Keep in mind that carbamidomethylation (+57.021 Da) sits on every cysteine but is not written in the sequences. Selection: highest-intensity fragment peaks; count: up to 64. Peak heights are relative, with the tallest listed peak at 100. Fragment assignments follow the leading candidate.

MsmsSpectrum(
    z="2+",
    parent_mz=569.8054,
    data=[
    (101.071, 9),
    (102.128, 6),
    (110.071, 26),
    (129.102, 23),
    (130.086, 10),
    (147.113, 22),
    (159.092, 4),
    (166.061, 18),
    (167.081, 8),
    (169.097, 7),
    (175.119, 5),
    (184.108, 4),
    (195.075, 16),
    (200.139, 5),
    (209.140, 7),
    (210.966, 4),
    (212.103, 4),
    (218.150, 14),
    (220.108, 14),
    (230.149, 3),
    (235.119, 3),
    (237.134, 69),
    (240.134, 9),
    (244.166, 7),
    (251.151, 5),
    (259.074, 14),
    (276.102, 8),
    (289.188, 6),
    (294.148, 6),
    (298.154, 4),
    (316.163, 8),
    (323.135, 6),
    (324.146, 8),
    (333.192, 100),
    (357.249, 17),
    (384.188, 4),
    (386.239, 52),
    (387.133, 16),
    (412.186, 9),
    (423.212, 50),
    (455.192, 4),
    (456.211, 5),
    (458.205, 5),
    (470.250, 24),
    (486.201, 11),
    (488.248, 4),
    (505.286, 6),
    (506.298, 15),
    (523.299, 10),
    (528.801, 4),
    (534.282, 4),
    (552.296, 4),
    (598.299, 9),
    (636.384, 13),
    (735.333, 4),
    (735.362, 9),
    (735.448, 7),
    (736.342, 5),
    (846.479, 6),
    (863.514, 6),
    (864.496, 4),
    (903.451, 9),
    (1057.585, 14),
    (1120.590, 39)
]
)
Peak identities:
147.11  y1
218.15  y2
289.19  y3
386.24  y4
523.30  y5
636.38  y6
735.45  y7
863.51  y8
276.10  b2
129.10  y1-H2O
130.09  y1-NH3
200.14  y2-H2O
846.48  y8-NH3
212.10  b2-CH4SO
259.07  b2-NH3
387.13  b3-NH3
486.20  b4-NH3
598.30  b5-H2O
735.36  b6-H2O
736.34  b6-NH3
903.45  b8-H2O
101.07  a1
240.13  PAA internal
110.07  imm H
Peptide call: QM[+15.9949]QVLHPAAK [secure]
Calculated monoisotopic mass: 1137.5965 Da | Explained intensity: 36% | Protein: T-complex protein 1 subunit delta (cct4, Q6PH46) | Location: 74-83 | Organism: Danio rerio | Order not fixed by the main ion series: Q1-M2

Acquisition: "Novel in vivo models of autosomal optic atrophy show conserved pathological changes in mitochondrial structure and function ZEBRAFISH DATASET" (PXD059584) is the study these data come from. Species of origin: Danio rerio. Sample details: material: larval heads. The protease used was trypsin. Instrument = Q Exactive. Fragments with a clear isotope pattern were recalculated as singly charged ions.